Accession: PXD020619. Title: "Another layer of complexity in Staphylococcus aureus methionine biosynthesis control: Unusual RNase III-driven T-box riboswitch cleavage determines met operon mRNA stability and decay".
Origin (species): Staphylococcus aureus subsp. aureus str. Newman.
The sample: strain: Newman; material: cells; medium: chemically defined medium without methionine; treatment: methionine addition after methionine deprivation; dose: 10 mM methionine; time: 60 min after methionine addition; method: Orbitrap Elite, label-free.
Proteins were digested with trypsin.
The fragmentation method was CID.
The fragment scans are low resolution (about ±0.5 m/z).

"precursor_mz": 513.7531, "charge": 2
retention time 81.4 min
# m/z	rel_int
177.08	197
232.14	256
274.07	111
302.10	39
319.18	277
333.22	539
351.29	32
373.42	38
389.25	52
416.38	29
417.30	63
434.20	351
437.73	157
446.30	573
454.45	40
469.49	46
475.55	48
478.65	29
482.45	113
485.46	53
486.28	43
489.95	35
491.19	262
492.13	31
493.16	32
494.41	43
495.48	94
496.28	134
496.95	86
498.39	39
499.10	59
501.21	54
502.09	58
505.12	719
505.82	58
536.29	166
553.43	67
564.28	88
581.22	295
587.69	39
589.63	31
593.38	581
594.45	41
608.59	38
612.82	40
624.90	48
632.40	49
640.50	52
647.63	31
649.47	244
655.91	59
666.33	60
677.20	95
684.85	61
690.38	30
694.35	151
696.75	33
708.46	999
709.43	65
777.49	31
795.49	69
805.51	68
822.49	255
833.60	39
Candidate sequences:
#1 (+57.02)-FNDFITGR [85%]
#2 none of these [15%]
Modified residues: carbamidomethylation on the N-terminus | Chemical formula: C46H67N13O14 | Theoretical neutral mass: 1025.4930 Da | From protein: 6,7-dimethyl-8-ribityllumazine synthase (ribH, A6QHU9) | Residues: 21-28 | Organism: Staphylococcus aureus | Order not fixed by the main ion series: G7-R8
Peak identities: a1 at 177.08; y2 at 232.14; b2-NH3 at 302.10; b2 at 319.18; y3 at 333.22; b3 at 434.20; y4 at 446.30; parent-H2O 2+ at 505.12; b4-NH3 at 564.28; b4 at 581.22; y5 at 593.38; y5 M+1 at 594.45; a5 at 666.33; y6-H2O at 690.38; b5 at 694.35; y6 at 708.46; y6 M+1 at 709.43; b6-H2O at 777.49; b6 at 795.49; y7-NH3 at 805.51; y7 at 822.49